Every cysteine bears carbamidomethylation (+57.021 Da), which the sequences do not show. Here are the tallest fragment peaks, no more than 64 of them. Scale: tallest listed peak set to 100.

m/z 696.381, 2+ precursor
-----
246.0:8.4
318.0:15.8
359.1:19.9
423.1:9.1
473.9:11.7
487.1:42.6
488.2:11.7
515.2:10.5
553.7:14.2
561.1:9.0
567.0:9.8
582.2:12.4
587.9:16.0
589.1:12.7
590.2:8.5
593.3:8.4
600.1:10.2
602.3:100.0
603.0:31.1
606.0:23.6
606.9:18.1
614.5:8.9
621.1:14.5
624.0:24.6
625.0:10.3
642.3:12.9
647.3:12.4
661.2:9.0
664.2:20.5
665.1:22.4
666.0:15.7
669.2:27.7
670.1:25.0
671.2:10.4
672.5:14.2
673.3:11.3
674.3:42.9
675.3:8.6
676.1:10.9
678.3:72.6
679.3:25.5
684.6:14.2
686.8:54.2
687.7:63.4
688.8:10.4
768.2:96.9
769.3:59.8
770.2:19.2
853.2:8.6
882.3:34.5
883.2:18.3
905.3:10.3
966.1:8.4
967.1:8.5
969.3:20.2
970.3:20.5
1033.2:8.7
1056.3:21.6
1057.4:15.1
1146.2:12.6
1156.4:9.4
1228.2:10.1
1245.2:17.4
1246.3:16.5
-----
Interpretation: STFSSNPALQIVK - 99%
Elemental formula: C62H102N16O20
Theoretical neutral mass: 1390.7456 Da
Intensity explained: 46%
Bond coverage: 10 of 12
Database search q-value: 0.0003
Observed mass: 1390.747 Da
Order not shown by the fragments: S1-T2, P7-A8
Annotation: 246.0 [y2], 318.0 [b3-H2O], 359.1 [y3], 423.1 [b4], 487.1 [y4], 488.2 [y4 isotope], 582.2 [y5-H2O], 600.1 [y5], 602.3 [y11(2+)], 606.0 [b6-H2O], 624.0 [b6], 625.0 [b6 isotope], 768.2 [y7], 769.3 [y7 isotope], 882.3 [y8], 883.2 [y8 isotope], 905.3 [b9], 969.3 [y9], 1033.2 [b10], 1056.3 [y10], 1057.4 [y10 isotope], 1146.2 [b11], 1245.2 [b12], 1246.3 [b12 isotope]

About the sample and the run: Peptides were produced with trypsin as the protease. Fragmentation = CID. MS2 resolution: low (0.5 m/z tolerance).